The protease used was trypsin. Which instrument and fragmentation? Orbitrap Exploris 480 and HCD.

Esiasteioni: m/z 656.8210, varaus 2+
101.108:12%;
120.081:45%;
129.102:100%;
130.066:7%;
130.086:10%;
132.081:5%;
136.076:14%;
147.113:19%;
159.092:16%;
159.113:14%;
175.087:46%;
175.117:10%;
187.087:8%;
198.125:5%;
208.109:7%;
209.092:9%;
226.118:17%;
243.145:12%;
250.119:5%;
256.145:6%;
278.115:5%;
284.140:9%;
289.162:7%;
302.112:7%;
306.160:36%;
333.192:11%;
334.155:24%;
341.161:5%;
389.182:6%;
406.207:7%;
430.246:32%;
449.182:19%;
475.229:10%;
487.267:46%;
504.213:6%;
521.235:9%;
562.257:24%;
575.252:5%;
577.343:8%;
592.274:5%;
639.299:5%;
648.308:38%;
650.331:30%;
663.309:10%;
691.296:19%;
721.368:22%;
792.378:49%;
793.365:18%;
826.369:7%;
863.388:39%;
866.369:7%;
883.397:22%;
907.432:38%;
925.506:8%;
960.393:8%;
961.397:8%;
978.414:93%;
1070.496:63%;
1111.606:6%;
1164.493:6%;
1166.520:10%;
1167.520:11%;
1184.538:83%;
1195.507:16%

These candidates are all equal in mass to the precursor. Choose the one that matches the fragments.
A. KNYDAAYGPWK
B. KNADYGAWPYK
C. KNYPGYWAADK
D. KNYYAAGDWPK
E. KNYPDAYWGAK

Option: A; peptide: KNYDAAYGPWK. Looking at matched b and y ions, we get 17 for A, 7 for B, 7 for C, 9 for D and 7 for E.

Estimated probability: 0.99
Peak annotations:
| m/z | ion |
|---|---|
| 101.108 | a1 |
| 129.102 | y1-18 |
| 130.086 | y1-17 |
| 136.076 | Y immonium |
| 147.113 | y1 |
| 159.092 | W immonium |
| 226.118 | b2-17 |
| 243.145 | b2 |
| 250.119 | int(NY-28) |
| 256.145 | int(PW-28) |
| 278.115 | int(NY) |
| 284.140 | int(PW) |
| 333.192 | y2 |
| 341.161 | int(GPW) |
| 389.182 | b3-17 |
| 406.207 | b3 |
| 430.246 | y3 |
| 487.267 | y4 |
| 504.213 | b4-17 |
| 521.235 | b4 |
| 575.252 | b5-17 |
| 592.274 | b5 |
| 648.308 | precursor-17^2 |
| 650.331 | y5 |
| 663.309 | b6 |
| 721.368 | y6 |
| 826.369 | b7 |
| 866.369 | b8-17 |
| 883.397 | b8 |
| 907.432 | y8 |
| 1070.496 | y9 |
| 1166.520 | b10 |
| 1167.520 | y10-17 |
| 1184.538 | y10 |